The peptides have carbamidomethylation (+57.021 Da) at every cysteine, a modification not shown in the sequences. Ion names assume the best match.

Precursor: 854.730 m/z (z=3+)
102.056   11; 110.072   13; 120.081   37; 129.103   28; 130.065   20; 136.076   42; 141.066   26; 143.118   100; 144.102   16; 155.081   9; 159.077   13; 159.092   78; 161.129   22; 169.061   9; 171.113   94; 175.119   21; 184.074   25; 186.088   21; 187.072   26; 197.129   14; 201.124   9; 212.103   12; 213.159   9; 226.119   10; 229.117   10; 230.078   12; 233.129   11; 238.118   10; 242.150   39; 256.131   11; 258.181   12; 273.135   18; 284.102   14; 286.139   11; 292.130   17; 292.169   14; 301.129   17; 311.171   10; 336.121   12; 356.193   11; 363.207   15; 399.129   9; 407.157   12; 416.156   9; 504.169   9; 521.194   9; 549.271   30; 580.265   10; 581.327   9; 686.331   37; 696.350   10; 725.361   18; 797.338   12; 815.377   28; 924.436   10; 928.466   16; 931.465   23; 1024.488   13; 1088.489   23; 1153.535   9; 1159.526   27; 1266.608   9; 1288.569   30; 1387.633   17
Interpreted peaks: -
Peptide: unknown
Measured neutral mass: 2561.168 Da

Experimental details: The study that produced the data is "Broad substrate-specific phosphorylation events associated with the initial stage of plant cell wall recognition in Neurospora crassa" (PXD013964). The biological source of the sample is Neurospora crassa. Recorded for this sample: strain: FGSC 2489; genotype: wild type; medium: Vogel's salts, pre-grown on 2% sucrose; treatment: D-galacturonic acid + L-rhamnose; dose: 1 mM each; time: 2 minute. Protein digestion was performed with trypsin. Spectra from Q Exactive.